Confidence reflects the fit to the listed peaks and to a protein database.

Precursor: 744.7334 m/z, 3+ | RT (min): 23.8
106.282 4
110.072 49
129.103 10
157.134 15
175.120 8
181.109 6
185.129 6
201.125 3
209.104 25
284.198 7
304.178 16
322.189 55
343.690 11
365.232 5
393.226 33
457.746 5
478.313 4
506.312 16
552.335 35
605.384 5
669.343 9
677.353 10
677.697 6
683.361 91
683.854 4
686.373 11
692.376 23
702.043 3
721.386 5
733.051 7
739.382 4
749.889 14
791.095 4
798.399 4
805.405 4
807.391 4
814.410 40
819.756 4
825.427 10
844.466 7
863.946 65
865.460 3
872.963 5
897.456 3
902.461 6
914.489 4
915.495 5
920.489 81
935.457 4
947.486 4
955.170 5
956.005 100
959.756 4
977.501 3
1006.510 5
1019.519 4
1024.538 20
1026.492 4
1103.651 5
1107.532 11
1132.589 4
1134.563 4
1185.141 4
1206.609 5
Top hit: AIHALVEDQVLEVEPGRNSR, 99%
Mods: none | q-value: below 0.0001 | Protein: Uncharacterized protein (DEACI_1926, A0A8S0WFQ9) | Species: Acididesulfobacillus acetoxydans | Measured neutral mass: 2231.178 Da
Marked peaks:
110.072: H immonium
157.134: a2
175.120: y1
181.109: internal HA-28
185.129: b2
209.104: internal HA
284.198: internal ALV
304.178: b3-18
322.189: b3
343.690: y6(2+)
365.232: a4
393.226: b4
457.746: y8(2+)
478.313: a5
506.312: b5
605.384: b6
669.343: y6-17
683.361: y18(3+)
686.373: y6
692.376: y12(2+)
749.889: y13(2+)
805.405: y14-18(2+)
814.410: y14(2+)
863.946: y15(2+)
897.456: y8-17
914.489: y8
920.489: y16(2+)
947.486: y17-17(2+)
956.005: y17(2+)
1024.538: y18(2+)

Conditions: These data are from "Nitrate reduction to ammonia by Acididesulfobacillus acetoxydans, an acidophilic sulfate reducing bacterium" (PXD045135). The material is from Acididesulfobacillus acetoxydans. Digestion: trypsin. Data were collected with HCD fragmentation on Orbitrap Exploris 480.